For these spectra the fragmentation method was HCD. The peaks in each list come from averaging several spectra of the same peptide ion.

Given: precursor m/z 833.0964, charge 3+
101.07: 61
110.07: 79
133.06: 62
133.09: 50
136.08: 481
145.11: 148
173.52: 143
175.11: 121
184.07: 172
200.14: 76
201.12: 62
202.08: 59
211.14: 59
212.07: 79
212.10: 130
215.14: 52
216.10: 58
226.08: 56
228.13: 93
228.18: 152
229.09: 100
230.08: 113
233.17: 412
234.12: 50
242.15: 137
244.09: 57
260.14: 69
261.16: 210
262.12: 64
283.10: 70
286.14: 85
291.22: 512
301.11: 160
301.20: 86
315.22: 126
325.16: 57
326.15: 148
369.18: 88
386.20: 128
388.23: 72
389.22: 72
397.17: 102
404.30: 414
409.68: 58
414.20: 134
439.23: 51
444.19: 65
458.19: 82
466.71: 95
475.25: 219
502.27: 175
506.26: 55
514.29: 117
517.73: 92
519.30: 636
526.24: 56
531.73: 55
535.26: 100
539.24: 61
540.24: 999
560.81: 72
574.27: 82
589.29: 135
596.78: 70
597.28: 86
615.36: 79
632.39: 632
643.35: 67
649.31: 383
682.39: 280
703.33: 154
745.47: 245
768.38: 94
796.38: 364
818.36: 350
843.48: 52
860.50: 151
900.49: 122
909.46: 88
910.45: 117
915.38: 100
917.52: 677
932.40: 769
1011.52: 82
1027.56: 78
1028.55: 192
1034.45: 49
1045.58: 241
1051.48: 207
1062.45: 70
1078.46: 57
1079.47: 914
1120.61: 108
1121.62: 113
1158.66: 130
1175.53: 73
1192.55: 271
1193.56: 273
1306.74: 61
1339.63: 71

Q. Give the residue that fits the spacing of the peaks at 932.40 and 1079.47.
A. The spacing comes out at 147.07. That corresponds to phenylalanine (F), residue mass 147.07.

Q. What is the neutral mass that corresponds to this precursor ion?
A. 2496.267 Da, from (m/z − 1.00728) × 3.

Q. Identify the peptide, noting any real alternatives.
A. {"(+144.10)-GLC(+57.02)NNDNFIFLQGDILNNK(+144.10)": "99%"}

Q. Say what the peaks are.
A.
101.07,imm. Q
145.11,cleaved tag
200.14,int. LN-CO
202.08,int. ND-CO
228.13,int. LN
229.09,int. NN
230.08,int. ND
233.17,int. FI-CO
234.12,int. NF-CO
242.15,int. LQ
261.16,int. FI
262.12,int. NF
286.14,int. GDI
291.22,y1
301.11,int. QGD
315.22,b2
388.23,y2-NH3
389.22,int. FLQ
414.20,int. LQGD
475.25,b3
502.27,y3-NH3
514.29,y8-H2O²⁺
519.30,y3
589.29,b4
615.36,y4-NH3
632.39,y4
703.33,b5
745.47,y5
818.36,b6
843.48,y6-NH3
860.50,y6
900.49,y7-NH3
915.38,b7-NH3
917.52,y7
932.40,b7
1027.56,y8-H2O
1028.55,y8-NH3
1045.58,y8
1051.48,a8
1062.45,b8-NH3
1079.47,b8
1158.66,y9
1175.53,b9-NH3
1192.55,b9
1193.56,b9 13C
1339.63,b10